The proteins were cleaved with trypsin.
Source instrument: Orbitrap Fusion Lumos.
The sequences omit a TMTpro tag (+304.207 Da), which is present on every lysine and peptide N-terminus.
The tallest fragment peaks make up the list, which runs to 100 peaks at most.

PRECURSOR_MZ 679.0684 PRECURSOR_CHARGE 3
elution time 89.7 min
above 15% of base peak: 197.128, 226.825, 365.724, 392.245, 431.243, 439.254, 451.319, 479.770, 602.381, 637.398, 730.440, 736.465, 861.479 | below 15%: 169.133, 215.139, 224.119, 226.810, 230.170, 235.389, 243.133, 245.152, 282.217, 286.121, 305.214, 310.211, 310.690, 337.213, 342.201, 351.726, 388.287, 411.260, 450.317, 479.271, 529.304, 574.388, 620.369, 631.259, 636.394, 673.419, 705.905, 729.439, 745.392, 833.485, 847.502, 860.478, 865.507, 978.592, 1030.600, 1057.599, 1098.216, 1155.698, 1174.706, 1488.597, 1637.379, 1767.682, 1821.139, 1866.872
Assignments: [(451.32, "y1"), (637.40, "y2"), (736.47, "y3"), (865.51, "y4"), (978.59, "y5"), (1174.71, "y7"), (392.25, "b1"), (602.38, "b3"), (673.42, "b4"), (730.44, "b5"), (861.48, "b6"), (1057.60, "b8"), (620.37, "y2-NH3"), (310.69, "y2-NH3(2+)"), (847.50, "y4-H2O"), (574.39, "a3"), (833.49, "a6"), (169.13, "internal-PV-CO"), (197.13, "internal-PV"), (215.14, "internal-LE-CO"), (243.13, "internal-LE"), (286.12, "internal-GMP"), (310.21, "internal-PVL"), (342.20, "internal-VLE"), (439.25, "internal-PVLE"), (305.21, "intact tag")]
Best candidate: SPIAGMPVLEVWK, probability 99%
Modified residues: only the fixed ones; Precursor mass error: +0.0 ppm; Explained intensity: 75%; Bonds covered: 10 of 12; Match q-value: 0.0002; Precursor neutral mass: 2034.183 Da; Order not shown by the fragments: P2-I3, P7-V8